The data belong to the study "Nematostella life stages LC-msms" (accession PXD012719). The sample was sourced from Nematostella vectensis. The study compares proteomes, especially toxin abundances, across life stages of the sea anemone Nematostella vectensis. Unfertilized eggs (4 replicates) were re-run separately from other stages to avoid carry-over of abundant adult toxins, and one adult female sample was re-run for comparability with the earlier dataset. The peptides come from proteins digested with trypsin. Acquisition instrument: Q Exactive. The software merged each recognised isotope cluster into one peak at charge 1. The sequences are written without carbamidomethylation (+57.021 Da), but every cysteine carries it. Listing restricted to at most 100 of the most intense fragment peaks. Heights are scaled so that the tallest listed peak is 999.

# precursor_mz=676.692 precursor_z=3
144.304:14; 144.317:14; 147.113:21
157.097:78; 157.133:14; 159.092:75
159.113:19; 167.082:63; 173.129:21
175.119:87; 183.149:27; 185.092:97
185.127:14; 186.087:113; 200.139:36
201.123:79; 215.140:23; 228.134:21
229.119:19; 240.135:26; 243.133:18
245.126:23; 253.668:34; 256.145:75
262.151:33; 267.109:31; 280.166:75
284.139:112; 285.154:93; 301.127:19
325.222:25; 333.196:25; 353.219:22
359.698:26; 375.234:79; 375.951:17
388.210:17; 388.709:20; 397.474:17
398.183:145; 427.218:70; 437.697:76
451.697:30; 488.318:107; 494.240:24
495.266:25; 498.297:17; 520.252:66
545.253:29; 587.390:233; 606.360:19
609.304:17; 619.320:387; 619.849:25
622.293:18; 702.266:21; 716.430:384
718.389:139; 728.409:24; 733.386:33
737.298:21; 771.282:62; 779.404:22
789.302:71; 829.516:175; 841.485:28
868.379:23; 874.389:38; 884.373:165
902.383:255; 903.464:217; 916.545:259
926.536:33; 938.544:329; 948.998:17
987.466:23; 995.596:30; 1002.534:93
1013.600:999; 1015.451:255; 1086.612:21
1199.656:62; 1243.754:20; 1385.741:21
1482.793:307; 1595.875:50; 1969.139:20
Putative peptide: FGAHCESLLPSIEVLLSR
Probability correct: 99%
Competing matches: none
Mods: only the fixed ones
Calculated monoisotopic mass: 2027.0510 Da
Intensity explained: 50%
Protein: Coatomer subunit gamma (NEMVEDRAFT_v1g186367, A7S6Q5)
Position in protein: 498-515
Species: Nematostella vectensis
Precursor neutral mass: 2027.054 Da
Order taken from the database: F1-E6
Ion assignments: 175.119 [y(1)], 262.151 [y(2)], 375.234 [y(3)], 488.318 [y(4)], 587.390 [y(5)], 716.430 [y(6)], 829.516 [y(7)], 916.545 [y(8)], 1013.600 [y(9)], 702.266 [b(6)], 789.302 [b(7)], 902.383 [b(8)], 451.697 [b(8)^2], 245.126 [y(2)-17], 995.596 [y(9)-18], 498.297 [y(9)-18^2], 771.282 [b(7)-18], 884.373 [b(8)-18], 874.389 [a(8)], 157.097 [internal PS-28], 167.082 [internal PS-18], 173.129 [internal SL-28], 185.092 [internal PS], 201.123 [internal SL], 215.140 [internal IE-28], 229.119 [internal EV], 243.133 [internal IE], 427.218 [internal PSIE]